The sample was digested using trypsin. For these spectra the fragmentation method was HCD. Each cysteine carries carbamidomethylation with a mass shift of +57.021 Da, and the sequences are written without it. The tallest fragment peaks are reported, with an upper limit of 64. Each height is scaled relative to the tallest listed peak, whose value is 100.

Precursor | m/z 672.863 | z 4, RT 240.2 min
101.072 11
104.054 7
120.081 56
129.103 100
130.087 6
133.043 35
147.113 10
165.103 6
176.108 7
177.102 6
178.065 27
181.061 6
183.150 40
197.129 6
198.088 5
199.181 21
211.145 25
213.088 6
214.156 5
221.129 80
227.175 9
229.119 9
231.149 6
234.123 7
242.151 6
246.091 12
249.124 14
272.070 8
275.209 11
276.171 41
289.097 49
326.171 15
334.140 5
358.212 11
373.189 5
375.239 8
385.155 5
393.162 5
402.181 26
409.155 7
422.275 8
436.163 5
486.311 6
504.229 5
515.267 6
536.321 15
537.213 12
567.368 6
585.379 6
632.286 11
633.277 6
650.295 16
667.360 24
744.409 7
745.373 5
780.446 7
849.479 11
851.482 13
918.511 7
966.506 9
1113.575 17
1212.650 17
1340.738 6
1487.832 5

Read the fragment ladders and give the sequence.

Precursor m/z 672.863 at 4+ works out to 2687.423 Da neutral mass.

y-ion series, C-terminus onward, starting at 19.018 (water plus a proton):
y1 147.113: +128.095 = K
y2 275.209: +128.096 = K
y3 422.275: +147.066 = F
y4 536.321: +114.046 = N
y5 667.360: +131.039 = M
y6 780.446: +113.086 = L/I
y7 851.482: +71.036 = A
y8 966.506: +115.024 = D
y9 1113.575: +147.069 = F
y10 1212.650: +99.075 = V
y11 1340.738: +128.088 = K
Delta mass, final y ion to intact peptide (MH+): 1347.69 = a gap of unknown composition

The b ions, taken from the N-terminus, build up from a proton (1.007):
b2 249.124: +248.117 = a gap, perhaps F + T
b3 409.155: +160.031 = C(+57.02)
b4 537.213: +128.058 = Q
b5 650.295: +113.082 = L/I

Given the precursor mass, the b ion at 650.295 and the y ion at 1340.738 break bonds that are 698.40 apart: a gap of unknown composition

What the steps support is [248.117 Da]CQL[698.40 Da]KVFDALMNFKK; they leave the rest open. Each L may be isoleucine.

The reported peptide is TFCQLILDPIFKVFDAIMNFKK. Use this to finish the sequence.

TF accounts for the 248.117 gap (calc. 248.116).
ILDPIF accounts for the 698.40 gap (calc. 698.400).
Whole peptide: calculated 2687.422 Da, measured 2687.423.

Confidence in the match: 99%
Assigned peaks: 129.103 y1-18; 221.129 a2; 120.081 F immonium; 133.043 C(cam) immonium; 402.181 int(CQL); 667.360 y5; 1113.575 y9; 1212.650 y10; 650.295 b5; 536.321 y4; 326.171 int(LDP); 249.124 b2; 851.482 y7; 537.213 b4; 849.479 y14^2; 358.212 int(PIF); 275.209 y2; 632.286 b5-18; 101.072 Q immonium; 147.113 y1; 966.506 y8; 422.275 y3; 375.239 int(FKV); 744.409 y12^2; 409.155 b3; 104.054 M immonium; 780.446 y6; 130.087 y1-17; 486.311 int(PIFK); 1340.738 y11; 585.379 int(PIFKV); 515.267 int(CQLI); 633.277 b5-17; 745.373 b6-18; 334.140 int(FDA); 393.162 int(MNF); 436.163 int(FCQ)